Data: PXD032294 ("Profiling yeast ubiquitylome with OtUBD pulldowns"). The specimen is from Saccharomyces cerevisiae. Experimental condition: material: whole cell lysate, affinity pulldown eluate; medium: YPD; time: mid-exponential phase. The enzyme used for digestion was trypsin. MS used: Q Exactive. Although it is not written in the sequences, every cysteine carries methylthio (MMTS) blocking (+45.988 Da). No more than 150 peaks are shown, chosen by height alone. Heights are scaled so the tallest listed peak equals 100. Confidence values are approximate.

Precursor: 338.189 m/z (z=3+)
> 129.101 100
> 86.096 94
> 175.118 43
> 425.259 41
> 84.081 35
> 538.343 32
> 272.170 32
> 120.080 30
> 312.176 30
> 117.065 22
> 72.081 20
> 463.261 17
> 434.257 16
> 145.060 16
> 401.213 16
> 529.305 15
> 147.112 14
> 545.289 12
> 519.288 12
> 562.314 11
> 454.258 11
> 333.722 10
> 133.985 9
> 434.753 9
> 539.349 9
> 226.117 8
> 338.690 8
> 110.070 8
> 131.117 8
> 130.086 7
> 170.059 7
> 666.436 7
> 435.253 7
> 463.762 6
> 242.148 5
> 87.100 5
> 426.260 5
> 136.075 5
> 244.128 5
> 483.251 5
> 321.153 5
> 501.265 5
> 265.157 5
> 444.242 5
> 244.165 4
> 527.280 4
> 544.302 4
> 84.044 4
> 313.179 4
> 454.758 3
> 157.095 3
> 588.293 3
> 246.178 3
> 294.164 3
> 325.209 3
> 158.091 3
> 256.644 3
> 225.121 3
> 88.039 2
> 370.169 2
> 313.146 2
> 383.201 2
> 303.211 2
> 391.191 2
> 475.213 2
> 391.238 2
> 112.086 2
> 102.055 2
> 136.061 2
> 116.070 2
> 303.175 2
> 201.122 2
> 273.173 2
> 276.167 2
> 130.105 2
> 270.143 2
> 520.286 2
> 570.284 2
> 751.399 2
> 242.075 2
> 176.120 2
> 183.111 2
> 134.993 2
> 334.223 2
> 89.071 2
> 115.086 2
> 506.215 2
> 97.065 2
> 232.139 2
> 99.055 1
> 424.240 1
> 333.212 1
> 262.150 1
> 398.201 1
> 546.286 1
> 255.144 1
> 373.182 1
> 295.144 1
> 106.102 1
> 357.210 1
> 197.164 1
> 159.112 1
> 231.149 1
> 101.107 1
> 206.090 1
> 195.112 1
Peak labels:
immonium K-NH3	84.081
immonium L/I	86.096
immonium L/I isotope	87.100
immonium D	88.039
immonium K	101.107
immonium H	110.070
immonium R-NH3	112.086
a2	117.065
b2	145.060
y1-NH3	158.091
y1	175.118
y1 isotope	176.120
int DK	244.128
y2-H2O	294.164
y2	312.176
y2 isotope	313.179
y5-NH3 2+	325.209
y5 2+	333.722
y5 2+ isotope	334.223
int DKL	357.210
y6 2+	391.238
y3	425.259
y3 isotope	426.260
y7 2+	434.753
y7 2+ isotope	435.253
int SDKL	444.242
y8-H2O 2+	454.258
y8-H2O 2+ isotope	454.758
y8 2+	463.261
y8 2+ isotope	463.762
b5	475.213
y4	538.343
y4 isotope	539.349
b6-H2O	570.284
b6	588.293
y5	666.436
Peptide call: SGSDKLIHR
ID confidence: 99%
PTMs: none; Calculated monoisotopic mass: 1011.5461 Da; Bond coverage: 8 of 8; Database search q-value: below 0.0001; Protein match: Leu/Val/Ile amino-acid permease (BAP2, P38084); Residues: 45-53; Neutral mass: 1011.545 Da